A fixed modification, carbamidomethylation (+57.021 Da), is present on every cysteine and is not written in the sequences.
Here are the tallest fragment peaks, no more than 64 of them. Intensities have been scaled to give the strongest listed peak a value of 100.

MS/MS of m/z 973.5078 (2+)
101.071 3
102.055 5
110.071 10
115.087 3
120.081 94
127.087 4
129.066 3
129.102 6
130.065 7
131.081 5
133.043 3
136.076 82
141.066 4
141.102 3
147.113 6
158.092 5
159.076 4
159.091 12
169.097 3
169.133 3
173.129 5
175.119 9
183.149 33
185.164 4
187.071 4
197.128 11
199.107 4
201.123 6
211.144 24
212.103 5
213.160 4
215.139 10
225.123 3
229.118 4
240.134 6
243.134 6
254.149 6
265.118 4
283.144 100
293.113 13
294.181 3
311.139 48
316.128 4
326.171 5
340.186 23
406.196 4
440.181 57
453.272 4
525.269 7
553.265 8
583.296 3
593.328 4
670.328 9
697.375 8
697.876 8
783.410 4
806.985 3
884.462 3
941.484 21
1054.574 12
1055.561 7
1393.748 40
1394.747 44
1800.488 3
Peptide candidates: {"FYEIPLEIGTISGFFGR": 0.99}
Mods: none
Chemical formula: C94H136N20O25
Calculated monoisotopic mass: 1944.9985 Da
Bond coverage: 10 of 16
Protein: Prolyl endopeptidase (Bm9037, A0A0J9XPQ6)
Residues: 443-459
Protein's organism: Brugia malayi
Stretches of unproven order: F1-Y2, P5-E7, G13-G16
Identified fragments:
102.055 → immonium E
120.081 → immonium F
131.081 → GT-CO internal
136.076 → immonium Y
141.066 → GT-H2O internal
158.092 → y1-NH3
159.076 → GT internal
173.129 → IS-CO internal
175.119 → y1
183.149 → IP-CO internal
197.128 → TI-H2O internal
201.123 → IS internal
211.144 → IP internal
215.139 → TI internal
225.123 → EI-H2O internal
243.134 → EI internal
265.118 → YE-CO internal
283.144 → a2
293.113 → YE internal
311.139 → b2
340.186 → EIP internal
406.196 → YEI internal
440.181 → b3
453.272 → EIPL internal
525.269 → a4
553.265 → b4
583.296 → y5
670.328 → y6
697.375 → y13^2+
697.876 → y13^2+ 13C
783.410 → y7
884.462 → y8
941.484 → y9
1054.574 → y10
1393.748 → y13
1394.747 → y13 13C

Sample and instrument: The sample was obtained from Brugia malayi. Conditions of this sample: material: microfilariae; time: microfilariae; treatment: PNGase F deglycosylation in 18O water; extract: total tryptic peptides (no enrichment). Proteins were subjected to digestion with trypsin. Acquisition details: instrument Q Exactive, fragmentation HCD.